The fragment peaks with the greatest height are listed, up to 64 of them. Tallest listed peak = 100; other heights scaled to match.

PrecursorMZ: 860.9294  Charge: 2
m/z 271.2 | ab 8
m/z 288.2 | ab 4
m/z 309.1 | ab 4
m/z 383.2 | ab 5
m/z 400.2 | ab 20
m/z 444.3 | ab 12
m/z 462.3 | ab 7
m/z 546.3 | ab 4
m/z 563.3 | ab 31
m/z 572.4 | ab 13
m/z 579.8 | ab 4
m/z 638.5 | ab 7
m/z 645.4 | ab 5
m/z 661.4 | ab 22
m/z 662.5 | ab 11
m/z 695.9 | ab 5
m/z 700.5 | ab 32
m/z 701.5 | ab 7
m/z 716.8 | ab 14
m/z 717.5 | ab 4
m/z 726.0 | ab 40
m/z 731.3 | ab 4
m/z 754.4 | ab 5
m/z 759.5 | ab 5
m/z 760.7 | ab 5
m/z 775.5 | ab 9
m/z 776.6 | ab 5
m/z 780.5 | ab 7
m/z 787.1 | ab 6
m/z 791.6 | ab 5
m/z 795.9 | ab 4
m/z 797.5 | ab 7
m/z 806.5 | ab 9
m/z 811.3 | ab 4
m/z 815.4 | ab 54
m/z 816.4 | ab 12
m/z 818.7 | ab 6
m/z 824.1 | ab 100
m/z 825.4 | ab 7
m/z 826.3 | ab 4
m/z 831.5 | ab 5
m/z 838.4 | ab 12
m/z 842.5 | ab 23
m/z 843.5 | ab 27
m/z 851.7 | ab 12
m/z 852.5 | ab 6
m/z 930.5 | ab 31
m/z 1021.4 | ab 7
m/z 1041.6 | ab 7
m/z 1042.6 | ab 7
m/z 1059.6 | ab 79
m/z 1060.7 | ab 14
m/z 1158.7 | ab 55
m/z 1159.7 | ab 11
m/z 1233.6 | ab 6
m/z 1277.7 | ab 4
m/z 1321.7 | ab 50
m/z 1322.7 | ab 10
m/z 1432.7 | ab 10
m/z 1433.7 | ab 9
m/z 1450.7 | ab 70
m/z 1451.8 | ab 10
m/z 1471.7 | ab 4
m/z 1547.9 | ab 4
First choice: (cam)-NVEYVEDDKQGVLR
Reliability: 85%
Molecular formula: C73H117N21O27
Mass error: +0.9 ppm
Bond coverage: 11 of 13
Source protein: Small ribosomal subunit protein uS8 (rpsH, A6QJ78)
Residues: 48-61
Organism: Staphylococcus aureus
Precursor neutral mass: 1719.844 Da
Fragment annotation: 1059.6 [y9] | 1450.7 [y12] | 1158.7 [y10] | 815.4 [y7] | 1321.7 [y11] | 726.0 [y12++] | 700.5 [y6] | 563.3 [b4] | 930.5 [y8] | 661.4 [y11++] | 400.2 [b3] | 1060.7 [y9 M+1] | 572.4 [y5] | 816.4 [y7 M+1] | 444.3 [y4] | 1159.7 [y10 M+1] | 1322.7 [y11 M+1] | 1451.8 [y12 M+1] | 1432.7 [y12-H2O] | 775.5 [y13++] | 271.2 [b2] | 1042.6 [y9-NH3] | 1041.6 [y9-H2O] | 797.5 [y7-H2O] | 1021.4 [b8] | 701.5 [y6 M+1] | 383.2 [b3-NH3] | 645.4 [b5-NH3] | 1277.7 [b10] | 288.2 [y2] | 579.8 [y10++] | 546.3 [b4-NH3]

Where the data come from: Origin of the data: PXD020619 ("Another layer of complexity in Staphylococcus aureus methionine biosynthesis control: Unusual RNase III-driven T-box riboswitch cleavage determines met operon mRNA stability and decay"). Species: Staphylococcus aureus subsp. aureus str. Newman. Protease: trypsin. The technique used to fragment the peptides was CID. MS2 resolution: low (0.5 m/z tolerance).